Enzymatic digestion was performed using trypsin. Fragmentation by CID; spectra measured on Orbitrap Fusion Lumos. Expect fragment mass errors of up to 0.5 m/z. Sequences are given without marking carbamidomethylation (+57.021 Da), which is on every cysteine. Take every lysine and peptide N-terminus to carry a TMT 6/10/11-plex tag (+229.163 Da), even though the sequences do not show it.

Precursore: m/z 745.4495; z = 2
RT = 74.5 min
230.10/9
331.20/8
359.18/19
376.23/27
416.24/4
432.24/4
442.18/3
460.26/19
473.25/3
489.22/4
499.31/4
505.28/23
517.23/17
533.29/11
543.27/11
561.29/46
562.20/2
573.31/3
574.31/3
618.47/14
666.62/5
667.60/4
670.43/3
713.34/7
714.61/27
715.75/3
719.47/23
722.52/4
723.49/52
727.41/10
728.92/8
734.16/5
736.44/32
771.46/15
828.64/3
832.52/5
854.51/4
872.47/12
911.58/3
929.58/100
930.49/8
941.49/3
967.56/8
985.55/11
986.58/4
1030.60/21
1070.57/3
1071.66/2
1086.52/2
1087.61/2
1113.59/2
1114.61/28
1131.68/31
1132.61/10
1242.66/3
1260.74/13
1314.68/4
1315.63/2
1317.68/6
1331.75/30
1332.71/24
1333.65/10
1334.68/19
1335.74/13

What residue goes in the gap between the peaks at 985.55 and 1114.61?
Taking the difference yields 129.06, in agreement with glutamate (E), residue mass 129.04.

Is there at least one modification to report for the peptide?
No, there is none to report.

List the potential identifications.
ETTPLTIEK (confidence 99%)

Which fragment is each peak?
376.23 y1 | 505.28 y2 | 618.47 y3 | 719.47 y4 | 832.52 y5 | 929.58 y6 | 1030.60 y7 | 1131.68 y8 | 359.18 b1 | 460.26 b2 | 561.29 b3 | 771.46 b5 | 872.47 b6 | 985.55 b7 | 1114.61 b8 | 911.58 y6-H2O | 1113.59 y8-H2O | 442.18 b2-H2O | 543.27 b3-H2O | 854.51 b6-H2O | 967.56 b7-H2O | 331.20 a1 | 432.24 a2 | 533.29 a3 | 736.44 prec-H2O^2 | 562.20 b3+i | 930.49 y6+i | 986.58 b7+i | 1132.61 y8+i

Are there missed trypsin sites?
No site was missed.

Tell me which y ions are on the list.
y1, y2, y3, y4, y5, y6, y7 and y8.

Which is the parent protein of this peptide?
G1/S-specific cyclin-D3 (CCND3, P30281), residues 115 to 123.